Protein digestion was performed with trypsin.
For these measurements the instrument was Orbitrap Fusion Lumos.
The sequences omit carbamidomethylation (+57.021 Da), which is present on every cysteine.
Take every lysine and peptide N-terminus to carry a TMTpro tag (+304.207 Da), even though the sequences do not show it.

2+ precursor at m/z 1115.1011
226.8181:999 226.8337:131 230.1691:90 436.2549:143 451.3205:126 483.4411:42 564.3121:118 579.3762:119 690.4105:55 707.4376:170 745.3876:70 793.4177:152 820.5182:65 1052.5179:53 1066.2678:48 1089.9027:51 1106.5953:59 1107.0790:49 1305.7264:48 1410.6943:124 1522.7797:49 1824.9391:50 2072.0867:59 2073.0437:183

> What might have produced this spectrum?
  MQTQMQTQQIQQK (very strong, 99%)

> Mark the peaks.
451.3205 [y1], 579.3762 [y2], 707.4376 [y3], 820.5182 [y4], 1305.7264 [y8], 436.2549 [b1], 564.3121 [b2], 793.4177 [b4], 1052.5179 [b6], 1522.7797 [b10], 690.4105 [y3-NH3], 1106.5953 [precursor-NH3++]

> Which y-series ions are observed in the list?
y1, y2, y3, y4 and y8.

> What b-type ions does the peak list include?
b1, b2, b4, b6 and b10.

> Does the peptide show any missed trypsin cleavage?
None.

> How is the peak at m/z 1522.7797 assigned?
Ion: b10. m/z: 1522.7797. Corresponds to the first 10 residues (MQTQMQTQQI), charge 1+.